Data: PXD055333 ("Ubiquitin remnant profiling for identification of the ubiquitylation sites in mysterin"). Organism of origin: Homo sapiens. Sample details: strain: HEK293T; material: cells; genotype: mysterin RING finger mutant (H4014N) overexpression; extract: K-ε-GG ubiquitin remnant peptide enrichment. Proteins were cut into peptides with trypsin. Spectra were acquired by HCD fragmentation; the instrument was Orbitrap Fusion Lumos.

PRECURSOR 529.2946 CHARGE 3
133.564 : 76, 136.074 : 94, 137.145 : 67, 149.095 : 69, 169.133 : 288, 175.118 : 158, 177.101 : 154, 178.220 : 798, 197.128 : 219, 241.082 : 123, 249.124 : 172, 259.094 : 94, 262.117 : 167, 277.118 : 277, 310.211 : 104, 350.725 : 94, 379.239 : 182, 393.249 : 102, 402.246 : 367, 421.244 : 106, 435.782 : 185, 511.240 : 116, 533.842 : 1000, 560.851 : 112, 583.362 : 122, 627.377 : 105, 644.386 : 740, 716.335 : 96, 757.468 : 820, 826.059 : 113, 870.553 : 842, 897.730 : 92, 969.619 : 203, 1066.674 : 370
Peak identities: 175.118 (y1+); 402.246 (y3+); 644.386 (y4+); 757.468 (y5+); 379.239 (y5++); 870.553 (y6+); 435.782 (y6++); 969.619 (y7+); 1066.674 (y8+); 533.842 (y8++); 262.117 (b3+); 716.335 (b7+); 169.133 (internal PV-CO); 197.128 (internal PV); 241.082 (internal EE-H2O); 249.124 (internal FE-CO); 259.094 (internal EE); 277.118 (internal FE); 310.211 (internal PVL)
Assignment: GGFEEPVLLK[GG]NIR, probability 99%
Calculated mass: 1584.8624 Da
Precursor error: -0.3 ppm
Bonds covered: 8 of 12
Source protein: Deoxynucleoside triphosphate triphosphohydrolase SAMHD1 (SAMHD1, Q9Y3Z3)
Species: Homo sapiens
Measured neutral mass: 1584.862 Da
Order not shown by the fragments: G1-F3, N11-I12